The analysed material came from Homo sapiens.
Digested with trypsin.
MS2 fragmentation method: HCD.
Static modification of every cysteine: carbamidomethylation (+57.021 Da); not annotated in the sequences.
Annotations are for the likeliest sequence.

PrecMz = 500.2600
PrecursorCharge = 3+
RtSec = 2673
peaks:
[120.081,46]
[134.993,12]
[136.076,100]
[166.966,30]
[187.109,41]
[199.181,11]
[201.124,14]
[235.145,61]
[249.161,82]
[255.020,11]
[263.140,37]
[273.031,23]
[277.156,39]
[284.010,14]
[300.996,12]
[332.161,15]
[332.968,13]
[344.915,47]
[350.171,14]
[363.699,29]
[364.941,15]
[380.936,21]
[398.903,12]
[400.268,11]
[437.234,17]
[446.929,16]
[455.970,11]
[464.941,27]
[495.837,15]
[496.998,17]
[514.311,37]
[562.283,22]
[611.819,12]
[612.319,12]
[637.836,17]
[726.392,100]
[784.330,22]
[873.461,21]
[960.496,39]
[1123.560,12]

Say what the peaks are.
400.268 y3 +PRK | 514.311 y4 +N | 726.392 y6 +PD | 363.699 y6²⁺ | 873.461 y7 +F | 437.234 y7²⁺ | 960.496 y8 +S | 1123.560 y9 +Y | 562.283 y9²⁺ | 611.819 y10²⁺ +V | 277.156 b2 +IY | 612.319 y5-NH3 | 249.161 a2 | 235.145 int(YV-CO) | 263.140 int(YV) | 332.161 int(SFP) | 350.171 int(VYS) | 120.081 imm(F) | 136.076 imm(Y)

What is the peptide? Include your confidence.
IYVYSFPDNPRK
Confidence: 90%

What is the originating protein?
WD repeat domain phosphoinositide-interacting protein 4 (WDR45, Q9Y484), residues 123 to 134.

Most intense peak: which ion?
m/z 726.392 = y6; the last 6 residues (PDNPRK), charge 1+.

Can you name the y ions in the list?
y3, y4, y6, y7, y8, y9 and y10.

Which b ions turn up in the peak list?
b2.